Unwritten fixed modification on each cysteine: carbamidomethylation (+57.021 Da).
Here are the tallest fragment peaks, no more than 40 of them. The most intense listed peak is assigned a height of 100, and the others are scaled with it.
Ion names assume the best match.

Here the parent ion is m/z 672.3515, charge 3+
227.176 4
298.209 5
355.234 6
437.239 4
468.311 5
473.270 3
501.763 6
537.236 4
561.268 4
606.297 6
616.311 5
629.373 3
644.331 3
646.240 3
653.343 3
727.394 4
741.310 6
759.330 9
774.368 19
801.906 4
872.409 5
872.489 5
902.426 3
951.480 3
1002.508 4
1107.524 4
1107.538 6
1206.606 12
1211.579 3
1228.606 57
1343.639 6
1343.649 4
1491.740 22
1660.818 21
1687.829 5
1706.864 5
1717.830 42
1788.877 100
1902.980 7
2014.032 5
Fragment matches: 227.176 = b2 | 298.209 = b3 | 355.234 = b4 | 468.311 = b5 | 473.270 = y4 | 501.763 = y8²⁺ | 606.297 = y10-NH3²⁺ | 629.373 = y5 | 774.368 = y13²⁺ | 951.480 = y17²⁺ | 1002.508 = y8 | 1211.579 = y10-NH3 | 1228.606 = y10 | 1343.639 = y11 | 1660.818 = y14 | 1717.830 = y15 | 1788.877 = y16
Assignment: ILAGLGFDPEMQNRPTQK (prob. 99%)
Calculated monoisotopic mass: 2014.0306 Da
Explained intensity: 69%
Protein's organism: Homo sapiens
Measured neutral mass: 2014.033 Da
Residues whose order the peaks leave open: G6-F7, P9-E10, M11-N13, P15-K18

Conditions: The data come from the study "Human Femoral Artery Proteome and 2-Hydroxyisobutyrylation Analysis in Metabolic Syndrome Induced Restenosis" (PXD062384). The material is from Homo sapiens. Enzyme used for proteolysis: trypsin. For these measurements the instrument was timsTOF Pro. The peak lists were processed by MaxQuant, which moves fragments of known charge to their 1+ m/z.